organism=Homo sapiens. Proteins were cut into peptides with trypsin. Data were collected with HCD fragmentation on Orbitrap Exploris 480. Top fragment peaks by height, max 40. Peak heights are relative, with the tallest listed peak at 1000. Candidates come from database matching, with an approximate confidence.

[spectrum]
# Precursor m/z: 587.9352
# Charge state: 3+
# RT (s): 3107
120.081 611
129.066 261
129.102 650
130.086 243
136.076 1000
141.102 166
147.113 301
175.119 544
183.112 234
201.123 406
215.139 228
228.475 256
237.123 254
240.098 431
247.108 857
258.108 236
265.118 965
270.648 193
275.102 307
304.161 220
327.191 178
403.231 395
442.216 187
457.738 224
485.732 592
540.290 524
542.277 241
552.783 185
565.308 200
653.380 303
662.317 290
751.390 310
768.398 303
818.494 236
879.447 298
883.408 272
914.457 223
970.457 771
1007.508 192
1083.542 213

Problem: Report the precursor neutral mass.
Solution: Using (m/z − 1.00728) × 3, the mass is 1760.784 Da.

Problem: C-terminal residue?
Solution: Arginine, symbol R.

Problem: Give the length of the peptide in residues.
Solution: Residue count: 14.

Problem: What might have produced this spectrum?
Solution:
#1 EYEQELSDDLHVER 99%

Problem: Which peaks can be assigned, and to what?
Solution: imm. Y at 136.076, a2 at 265.118, y8 at 970.457, y8^2 at 485.732, y1 at 175.119, y4 at 540.290, EQ-H2O internal at 240.098, LS internal at 201.123, y3 at 403.231, b2-H2O at 275.102, y5 at 653.380, y6 at 768.398, y11-NH3^2 at 662.317, y9^2 at 542.277, EQ internal at 258.108, LS-H2O internal at 183.112, y2 at 304.161, y9 at 1083.542, y4^2 at 270.648, y7^2 at 442.216, y5^2 at 327.191

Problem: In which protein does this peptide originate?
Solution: Large ribosomal subunit protein mL55 (MRPL55, Q7Z7F7), residues 105 to 118.

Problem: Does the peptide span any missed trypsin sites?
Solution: Missed cleavages: none.